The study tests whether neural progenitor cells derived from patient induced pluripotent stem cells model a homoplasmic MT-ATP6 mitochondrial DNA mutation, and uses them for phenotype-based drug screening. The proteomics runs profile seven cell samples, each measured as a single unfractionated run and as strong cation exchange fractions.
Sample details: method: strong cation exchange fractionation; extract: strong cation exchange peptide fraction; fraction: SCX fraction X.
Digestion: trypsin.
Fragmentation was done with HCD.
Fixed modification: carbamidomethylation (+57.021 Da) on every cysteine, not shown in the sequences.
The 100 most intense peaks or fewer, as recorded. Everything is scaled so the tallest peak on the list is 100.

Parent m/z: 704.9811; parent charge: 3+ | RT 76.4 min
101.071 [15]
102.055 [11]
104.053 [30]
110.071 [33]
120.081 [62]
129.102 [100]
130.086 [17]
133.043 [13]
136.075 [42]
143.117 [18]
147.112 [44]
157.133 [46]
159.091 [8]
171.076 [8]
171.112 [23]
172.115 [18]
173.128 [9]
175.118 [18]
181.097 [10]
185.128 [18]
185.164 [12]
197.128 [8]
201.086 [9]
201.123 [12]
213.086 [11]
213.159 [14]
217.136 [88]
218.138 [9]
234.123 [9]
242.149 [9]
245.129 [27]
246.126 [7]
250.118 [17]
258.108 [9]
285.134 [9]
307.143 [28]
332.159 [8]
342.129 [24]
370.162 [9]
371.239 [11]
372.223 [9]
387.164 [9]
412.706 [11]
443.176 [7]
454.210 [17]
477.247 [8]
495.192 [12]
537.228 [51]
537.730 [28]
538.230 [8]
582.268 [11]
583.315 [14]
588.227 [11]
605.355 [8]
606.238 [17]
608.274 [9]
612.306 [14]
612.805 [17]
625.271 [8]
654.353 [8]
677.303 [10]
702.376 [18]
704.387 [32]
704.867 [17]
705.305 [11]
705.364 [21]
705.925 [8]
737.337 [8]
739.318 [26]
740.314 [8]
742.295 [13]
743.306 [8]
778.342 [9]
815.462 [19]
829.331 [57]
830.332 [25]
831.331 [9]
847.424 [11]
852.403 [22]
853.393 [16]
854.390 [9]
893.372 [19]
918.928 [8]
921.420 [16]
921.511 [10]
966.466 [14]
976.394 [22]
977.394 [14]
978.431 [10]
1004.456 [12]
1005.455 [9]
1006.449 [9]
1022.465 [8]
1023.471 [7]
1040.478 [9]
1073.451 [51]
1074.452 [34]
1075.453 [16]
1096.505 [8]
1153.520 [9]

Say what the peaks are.
147.112 is y1 +K, 307.143 is y2 +C, 454.210 is y3 +F, 582.268 is y4 +Q, 742.295 is y5 +C, 829.331 is y6 +S, 976.394 is y7 +F, 1073.451 is y8 +P, 537.228 is y8 2+, 245.129 is b2 +MI, 625.271 is b5 +ENH, 739.318 is b6 +N, 370.162 is b6 2+, 852.403 is b7 +I, 1040.478 is b9 +ST, 129.102 is y1-H2O, 130.086 is y1-NH3, 921.420 is b8-H2O, 1022.465 is b9-H2O, 217.136 is a2, 173.128 is internal-IS-CO, 201.123 is internal-IS, 332.159 is internal-PFS, 495.192 is internal-ENHN, 101.071 is imm Q, 102.055 is imm E, 104.053 is imm M, 110.071 is imm H, 120.081 is imm F, 133.043 is imm C(cam), 218.138 is a2 13C, 537.730 is y8 2+ 13C, 538.230 is y8 2+ 13C2, 830.332 is y6 13C, 831.331 is y6 13C2, 977.394 is y7 13C, 1023.471 is b9-H2O 13C, 1074.452 is y8 13C, 1075.453 is y8 13C2

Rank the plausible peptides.
- MIENHNISTPFSCQFCK [very high, 99%]

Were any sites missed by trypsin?
None were missed.

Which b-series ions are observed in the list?
b2, b5, b6, b7 and b9.